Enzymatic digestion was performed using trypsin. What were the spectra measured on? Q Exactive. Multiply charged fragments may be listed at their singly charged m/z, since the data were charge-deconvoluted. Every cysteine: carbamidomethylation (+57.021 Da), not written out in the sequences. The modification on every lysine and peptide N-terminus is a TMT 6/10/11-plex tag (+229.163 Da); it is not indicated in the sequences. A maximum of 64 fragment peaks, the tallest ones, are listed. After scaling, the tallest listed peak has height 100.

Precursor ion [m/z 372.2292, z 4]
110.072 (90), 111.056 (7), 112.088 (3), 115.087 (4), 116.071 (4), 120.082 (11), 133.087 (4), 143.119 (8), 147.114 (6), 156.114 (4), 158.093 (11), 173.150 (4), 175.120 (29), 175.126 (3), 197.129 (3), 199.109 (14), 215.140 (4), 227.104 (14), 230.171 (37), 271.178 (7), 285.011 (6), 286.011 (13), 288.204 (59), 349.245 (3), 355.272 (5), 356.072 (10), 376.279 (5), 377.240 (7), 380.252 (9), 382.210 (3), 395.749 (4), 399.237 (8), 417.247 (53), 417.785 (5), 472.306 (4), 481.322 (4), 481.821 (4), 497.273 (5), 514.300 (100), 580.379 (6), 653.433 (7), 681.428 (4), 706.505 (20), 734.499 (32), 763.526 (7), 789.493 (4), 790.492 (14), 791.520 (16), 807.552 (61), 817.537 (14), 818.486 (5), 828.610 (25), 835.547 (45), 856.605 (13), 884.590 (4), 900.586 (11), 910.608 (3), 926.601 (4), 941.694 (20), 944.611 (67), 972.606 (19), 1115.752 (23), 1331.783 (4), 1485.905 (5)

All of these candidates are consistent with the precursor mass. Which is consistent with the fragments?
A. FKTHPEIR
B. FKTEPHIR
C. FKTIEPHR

FKTHPEIR, labeled A.

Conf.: 99%
Ion assignments:
175.120 y1
288.204 y2
417.247 y3
514.300 y4
377.240 b1
734.499 b2
835.547 b3
972.606 b4
158.093 y1-NH3
271.178 y2-NH3
399.237 y3-H2O
497.273 y4-NH3
817.537 b3-H2O
349.245 a1
706.505 a2
807.552 a3
944.611 a4
1485.905 precursor
199.109 PE-CO internal
227.104 PE internal
110.072 imm H
112.088 imm R-NH3
120.082 imm F
230.171 cleaved tag